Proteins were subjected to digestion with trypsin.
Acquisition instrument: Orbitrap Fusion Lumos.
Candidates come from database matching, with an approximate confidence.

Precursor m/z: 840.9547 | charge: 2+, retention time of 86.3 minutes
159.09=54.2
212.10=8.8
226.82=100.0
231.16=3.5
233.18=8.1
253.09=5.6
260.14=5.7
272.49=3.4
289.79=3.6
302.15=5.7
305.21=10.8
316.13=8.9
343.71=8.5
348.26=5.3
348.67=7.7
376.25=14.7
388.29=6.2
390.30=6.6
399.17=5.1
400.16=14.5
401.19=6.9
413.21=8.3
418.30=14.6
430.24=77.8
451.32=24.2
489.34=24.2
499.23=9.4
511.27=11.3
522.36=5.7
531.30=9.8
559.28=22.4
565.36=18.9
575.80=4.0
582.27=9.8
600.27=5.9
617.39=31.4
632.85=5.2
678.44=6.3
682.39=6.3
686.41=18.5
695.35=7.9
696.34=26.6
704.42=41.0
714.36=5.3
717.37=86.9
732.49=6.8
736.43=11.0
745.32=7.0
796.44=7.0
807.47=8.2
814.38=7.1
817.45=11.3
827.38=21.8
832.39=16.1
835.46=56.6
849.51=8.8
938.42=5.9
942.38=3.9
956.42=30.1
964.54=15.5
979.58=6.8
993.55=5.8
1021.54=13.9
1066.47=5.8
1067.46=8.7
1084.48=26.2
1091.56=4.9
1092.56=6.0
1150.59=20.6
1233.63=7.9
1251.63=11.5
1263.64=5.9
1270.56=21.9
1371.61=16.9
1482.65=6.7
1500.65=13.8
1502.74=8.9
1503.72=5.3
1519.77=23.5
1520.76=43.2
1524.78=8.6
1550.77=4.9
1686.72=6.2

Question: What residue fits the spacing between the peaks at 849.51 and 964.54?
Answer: Measured gap 115.03 versus residue mass 115.03: a match to asparagine (N) with deamidation.

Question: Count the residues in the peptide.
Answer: Residue count: 12.

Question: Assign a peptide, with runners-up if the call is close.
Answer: (+304.21)-LGNFIN(+0.98)GELWGR 0.99

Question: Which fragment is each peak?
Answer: y4 (531.30), y6 (717.37), y7 (832.39), b1 (418.30), b4 (736.43), b5 (849.51), b6 (964.54), y3-NH3 (401.19), y7-H2O (814.38), a1 (390.30), Imm-W (159.09), whole tag (305.21)

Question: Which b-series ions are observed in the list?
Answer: b1, b4, b5 and b6.

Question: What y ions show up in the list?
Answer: y4, y6 and y7.

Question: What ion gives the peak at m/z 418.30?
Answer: The signal at m/z 418.30 corresponds to b1, namely the first residue (L), charge 1+.